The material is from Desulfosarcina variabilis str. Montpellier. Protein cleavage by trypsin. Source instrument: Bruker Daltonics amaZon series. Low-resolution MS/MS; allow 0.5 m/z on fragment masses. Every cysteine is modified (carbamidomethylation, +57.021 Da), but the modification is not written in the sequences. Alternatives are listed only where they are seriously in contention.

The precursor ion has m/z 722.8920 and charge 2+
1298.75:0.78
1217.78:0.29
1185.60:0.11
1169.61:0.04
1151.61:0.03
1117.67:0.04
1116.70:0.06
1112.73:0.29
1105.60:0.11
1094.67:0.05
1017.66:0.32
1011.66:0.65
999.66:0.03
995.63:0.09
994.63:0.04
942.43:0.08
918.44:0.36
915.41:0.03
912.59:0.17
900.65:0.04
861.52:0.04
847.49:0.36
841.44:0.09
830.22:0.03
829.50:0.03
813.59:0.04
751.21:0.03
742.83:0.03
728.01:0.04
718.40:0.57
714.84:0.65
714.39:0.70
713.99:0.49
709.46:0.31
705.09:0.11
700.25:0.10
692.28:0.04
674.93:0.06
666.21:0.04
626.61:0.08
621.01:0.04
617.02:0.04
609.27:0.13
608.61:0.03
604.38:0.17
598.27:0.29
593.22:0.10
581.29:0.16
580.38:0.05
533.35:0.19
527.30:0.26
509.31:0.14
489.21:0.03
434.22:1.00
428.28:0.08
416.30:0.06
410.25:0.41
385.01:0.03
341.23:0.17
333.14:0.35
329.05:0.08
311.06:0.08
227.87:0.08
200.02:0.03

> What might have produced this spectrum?
NITVVAENAVTGEK (0.99)

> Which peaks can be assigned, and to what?
a2+ 200.02
b3-H2O+ 311.06
b3+ 329.05
y3+ 333.14
b4-H2O+ 410.25
y4-H2O+ 416.30
b4+ 428.28
y4+ 434.22
b5-H2O+ or y10++ 509.31
b5+ 527.30
y5+ 533.35
b6-H2O+ 580.38
b6-NH3+ 581.29
b6+ 598.27
y6+ 604.38
y12++ 609.27
y13++ 666.21
b7-H2O+ 709.46
p-H2O++ 713.99
p-NH3++ 714.84
y7+ 718.40
a8+ 813.59
y8-H2O+ 829.50
b8+ 841.44
y8+ 847.49
y9-H2O+ 900.65
b9+ 912.59
y9+ 918.44
b10-NH3+ 994.63
y10-H2O+ 999.66
b10+ 1011.66
y10+ 1017.66
b11-H2O+ 1094.67
b11+ 1112.73
y11+ 1116.70
y11+ isotope 1117.67
b12-H2O+ 1151.61
b12+ 1169.61
y12+ 1217.78
b13+ 1298.75

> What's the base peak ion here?
m/z 434.22 = y4+; the last 4 residues (TGEK), charge 1+.

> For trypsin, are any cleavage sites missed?
Zero.

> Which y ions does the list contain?
y3, y4, y5, y6, y7, y8, y9, y10, y11, y12 and y13.

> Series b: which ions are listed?
b3, b4, b5, b6, b8, b9, b10, b11, b12 and b13.